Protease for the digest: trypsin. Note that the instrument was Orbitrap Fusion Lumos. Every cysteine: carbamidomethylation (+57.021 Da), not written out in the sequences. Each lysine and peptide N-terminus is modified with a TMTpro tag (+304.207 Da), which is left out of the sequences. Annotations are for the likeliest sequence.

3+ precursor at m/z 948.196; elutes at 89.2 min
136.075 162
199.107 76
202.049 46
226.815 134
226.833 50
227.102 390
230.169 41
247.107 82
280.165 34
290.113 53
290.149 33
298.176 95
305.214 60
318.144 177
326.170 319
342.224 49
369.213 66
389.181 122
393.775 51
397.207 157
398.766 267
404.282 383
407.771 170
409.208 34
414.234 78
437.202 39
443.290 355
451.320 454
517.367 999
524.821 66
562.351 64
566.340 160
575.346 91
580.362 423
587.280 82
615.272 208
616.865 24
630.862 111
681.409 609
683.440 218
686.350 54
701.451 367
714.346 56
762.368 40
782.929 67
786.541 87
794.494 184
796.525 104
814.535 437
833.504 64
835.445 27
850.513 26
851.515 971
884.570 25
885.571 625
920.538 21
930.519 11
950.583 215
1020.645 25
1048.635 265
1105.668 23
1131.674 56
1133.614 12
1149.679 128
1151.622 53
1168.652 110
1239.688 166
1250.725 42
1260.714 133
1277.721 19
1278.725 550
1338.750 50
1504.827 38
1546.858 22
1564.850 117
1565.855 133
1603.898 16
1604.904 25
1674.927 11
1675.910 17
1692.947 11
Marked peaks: immonium Y (136.08), internal-EP-CO (199.11), internal-EP (227.10), internal-IPS-H2O (280.17), internal-AW[+31.9898] (290.11), internal-W[+31.9898]V-CO (290.15), internal-IPS (298.18), cleaved tag (305.21), internal-W[+31.9898]V (318.14), internal-PEV (326.17), internal-PSIA (369.21), internal-VAW[+31.9898] (389.18), internal-PEVA (397.21), b1 (404.28), y1 (451.32), b2 (517.37), y2-H2O (562.35), y2 (580.36), internal-PEVAW[+31.9898] (615.27), y3 (681.41), b4-H2O (683.44), b4 (701.45), internal-PEVAW[+31.9898]V (714.35), y11 2+ (782.93), a5 (786.54), y4 (794.49), b5-H2O (796.53), b5 (814.54), y5-H2O (833.50), y5 (851.52), b6 (885.57), y6 (950.58), a7 (1020.65), b7 (1048.64), b8-H2O (1131.67), b8 (1149.68), y7-NH3 (1151.62), y7 (1168.65), y8 (1239.69), a9 (1250.73), b9-H2O (1260.71), b9 (1278.73), y9 (1338.75), b11 (1504.83), y11 (1564.85), y11 isotope (1565.86), b12 (1603.90), b12 isotope (1604.90), b13 (1674.93)
Ranked matches:
* VIPSIAYTEPEVAW[+31.9898]VGLTEK [very likely, 90%]
Molecular formula: C119[13C]14H210N24[15N]4O39
Theoretical neutral mass: 2841.5661 Da
Intensity explained: 82%
Backbone bonds with an ion: 17 of 19
Observed mass: 2841.566 Da